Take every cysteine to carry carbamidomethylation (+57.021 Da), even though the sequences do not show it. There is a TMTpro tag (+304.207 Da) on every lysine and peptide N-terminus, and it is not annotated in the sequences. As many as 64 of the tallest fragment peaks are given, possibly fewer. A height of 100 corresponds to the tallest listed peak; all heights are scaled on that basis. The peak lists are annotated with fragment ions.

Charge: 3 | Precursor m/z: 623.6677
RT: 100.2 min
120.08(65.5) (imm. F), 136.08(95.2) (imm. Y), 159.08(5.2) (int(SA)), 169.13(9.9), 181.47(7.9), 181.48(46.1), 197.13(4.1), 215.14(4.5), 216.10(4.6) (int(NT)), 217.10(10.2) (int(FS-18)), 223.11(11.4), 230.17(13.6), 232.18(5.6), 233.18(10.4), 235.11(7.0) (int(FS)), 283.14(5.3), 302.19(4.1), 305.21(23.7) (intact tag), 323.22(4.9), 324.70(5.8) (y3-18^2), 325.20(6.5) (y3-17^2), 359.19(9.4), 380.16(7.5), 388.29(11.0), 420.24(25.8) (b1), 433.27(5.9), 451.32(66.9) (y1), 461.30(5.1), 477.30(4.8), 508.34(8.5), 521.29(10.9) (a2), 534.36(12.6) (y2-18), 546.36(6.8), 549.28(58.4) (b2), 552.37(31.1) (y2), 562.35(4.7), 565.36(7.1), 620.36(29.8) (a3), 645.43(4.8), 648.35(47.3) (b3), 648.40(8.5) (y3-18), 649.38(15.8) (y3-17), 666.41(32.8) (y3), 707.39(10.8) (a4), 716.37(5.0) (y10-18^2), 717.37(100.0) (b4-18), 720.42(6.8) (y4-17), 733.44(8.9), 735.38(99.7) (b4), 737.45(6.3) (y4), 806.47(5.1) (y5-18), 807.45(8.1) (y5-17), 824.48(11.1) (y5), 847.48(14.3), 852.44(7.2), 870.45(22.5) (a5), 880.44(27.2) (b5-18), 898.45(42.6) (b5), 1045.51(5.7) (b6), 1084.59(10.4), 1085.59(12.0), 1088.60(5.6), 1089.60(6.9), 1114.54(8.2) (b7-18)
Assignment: DEVSYFSANTK, probability 99%
Error: -0.0 ppm; Intensity explained: 77%; Measured neutral mass: 1867.981 Da; Order not shown by the fragments: none

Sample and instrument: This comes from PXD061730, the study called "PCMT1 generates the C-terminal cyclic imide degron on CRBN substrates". The study covers Homo sapiens and Mus musculus. Experimental condition: run type: fraction series; material: hippocampus; tmt channels: wild type and Crbn knockout mice (4 each); fraction: 4. Enzymatic digestion was performed using trypsin. Tandem mass spectra were obtained on Orbitrap Eclipse by means of HCD fragmentation.